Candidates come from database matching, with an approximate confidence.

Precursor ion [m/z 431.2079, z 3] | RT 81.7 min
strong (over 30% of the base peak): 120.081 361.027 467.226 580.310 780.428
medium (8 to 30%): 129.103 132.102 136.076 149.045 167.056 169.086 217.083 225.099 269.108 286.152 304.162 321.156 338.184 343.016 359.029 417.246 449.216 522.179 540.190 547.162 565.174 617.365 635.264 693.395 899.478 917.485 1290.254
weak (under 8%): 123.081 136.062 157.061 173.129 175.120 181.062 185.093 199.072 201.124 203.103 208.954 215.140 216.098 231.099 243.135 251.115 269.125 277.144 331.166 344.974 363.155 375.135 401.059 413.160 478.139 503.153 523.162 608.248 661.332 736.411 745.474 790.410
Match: NEMHSLLERY 0.99
PTMs: none; Elemental formula: C55H86N16O18S; Neutral mass: 1290.602 Da
Fragment matches:
136.076 → immonium Y
216.098 → a2
321.156 → y2-NH3
338.184 → y2
375.135 → b3
449.216 → y3-H2O
467.226 → y3
580.310 → y4
693.395 → y5
780.428 → y6
899.478 → y7-H2O
917.485 → y7

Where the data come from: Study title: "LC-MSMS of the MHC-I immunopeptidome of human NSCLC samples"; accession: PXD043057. Origin (species): Homo sapiens. Recorded for this sample: material: lung tumor tissue; clinical group: non-small cell lung carcinoma; extract: MHC class I immunoprecipitation (W6/32), eluted peptides. Keep in mind that nobody digested this sample with a protease before measuring it. Acquisition was done on orbitrap.